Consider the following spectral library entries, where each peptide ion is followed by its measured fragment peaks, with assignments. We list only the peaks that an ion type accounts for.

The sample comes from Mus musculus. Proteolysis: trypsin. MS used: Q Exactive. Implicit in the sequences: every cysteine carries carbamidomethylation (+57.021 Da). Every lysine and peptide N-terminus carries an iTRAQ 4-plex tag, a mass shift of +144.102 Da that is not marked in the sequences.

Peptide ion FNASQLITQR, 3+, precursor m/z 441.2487
(404.225,100) y3
(517.309,87) y4
(477.258,69) b3
(546.280,67) b4-H2O
(406.220,55) b2
(175.119,53) y1
(630.393,44) y5
(564.290,23) b4
(692.349,23) b5
(101.071,22) imm. Q
(674.338,21) b5-H2O
(292.178,21) b1
(286.151,20) y2-NH3
(145.108,20) cleaved tag
(449.263,18) a3
(230.114,18) TQ internal
(387.198,16) y3-NH3
(303.177,15) y2
(741.426,12) y6-NH3
(158.092,11) y1-NH3
(120.081,10) imm. F
(499.299,7) y4-H2O
Match confidence: 99%

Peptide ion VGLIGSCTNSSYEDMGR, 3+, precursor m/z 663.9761
(414.283,100) b3
(363.181,67) y3
(527.368,51) b4
(386.288,43) a3
(770.314,38) y6
(584.389,37) b5
(607.251,34) y5
(857.346,32) y7
(136.076,30) imm. Y
(478.208,28) y4
(944.378,27) y8
(653.411,23) b6-H2O
(671.422,20) b6
(145.109,19) cleaved tag
(133.043,19) imm. C(cam)
(175.119,18) y1
(1058.421,13) y9
(499.373,13) a4
(232.140,13) y2
(1041.397,11) y9-NH3
(301.199,10) b2
(215.114,9) y2-NH3
(643.426,8) a6
(408.140,8) YED internal
(158.092,8) y1-NH3
(244.177,7) b1
(831.453,7) b7
(589.241,7) y5-H2O
Match confidence: 99%

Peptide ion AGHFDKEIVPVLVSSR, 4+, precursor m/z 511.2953
(537.285,100) b7^2
(358.525,85) b7^3
(561.336,82) y5
(593.827,71) b8^2
(448.251,60) y4
(175.119,56) y1
(757.457,50) y7
(643.361,48) b9^2
(120.081,48) imm. F
(110.071,36) imm. H
(349.184,33) y3
(396.220,31) b8^3
(169.134,27) VP-CO internal
(145.108,22) cleaved tag
(660.405,22) y6
(197.128,18) VP internal
(429.243,16) b9^3
(102.055,14) imm. E
(672.320,14) b5
(410.227,14) b3
(158.092,13) y1-NH3
Match confidence: 99%

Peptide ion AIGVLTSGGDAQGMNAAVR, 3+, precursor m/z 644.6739
(345.225,100) y3
(718.367,87) y7
(485.321,83) b4
(386.252,45) b3
(598.405,41) b5
(846.426,33) y8
(530.305,24) y5
(175.119,20) y1
(457.326,19) a4
(327.214,18) y3-H2O
(681.442,15) b6-H2O
(917.463,15) y9
(829.399,14) y8-NH3
(145.108,13) cleaved tag
(661.345,13) y6
(1015.556,11) b10
(317.109,11) SGGD internal
(416.262,11) y4
(216.146,9) b1
(699.454,9) b6
(329.231,8) b2
(230.077,8) GGD internal
(274.187,7) y2
(1146.533,6) y12
(513.277,5) y5-NH3
Match confidence: 99%

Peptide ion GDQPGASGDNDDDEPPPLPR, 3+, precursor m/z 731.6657
(676.414,100) y6
(445.217,73) b3
(579.361,59) y5
(175.119,56) y1
(482.308,51) y4
(290.184,42) y5^2
(145.108,34) cleaved tag
(317.157,33) b2
(272.171,26) y2
(670.327,22) b6
(255.145,18) y2-NH3
(599.290,16) b5
(642.336,15) a6
(338.711,15) y6^2
(202.130,13) b1
(787.448,12) y7-H2O
(920.484,11) y8
(283.140,10) QPG internal
(158.092,10) y1-NH3
Match confidence: 99%

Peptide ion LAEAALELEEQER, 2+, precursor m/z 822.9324
(145.109,100) cleaved tag
(175.119,84) y1
(458.273,82) b3
(529.311,81) b4
(600.348,64) b5
(258.193,58) b1
(1187.591,48) y10
(1387.670,46) y12
(1116.552,45) y9
(803.391,42) y6
(432.220,40) y3
(561.263,40) y4
(230.198,33) a1
(243.134,31) LE internal
(1045.515,30) y8
(430.278,28) a3
(329.230,24) b2
(932.432,23) y7
(1316.632,20) y11
(158.092,18) y1-NH3
(272.124,17) AEA internal
(842.475,17) b7
(304.161,16) y2
(385.208,16) EAAL internal
(690.306,15) y5
(314.171,15) ALE internal
(372.175,13) ELE internal
Match confidence: 99%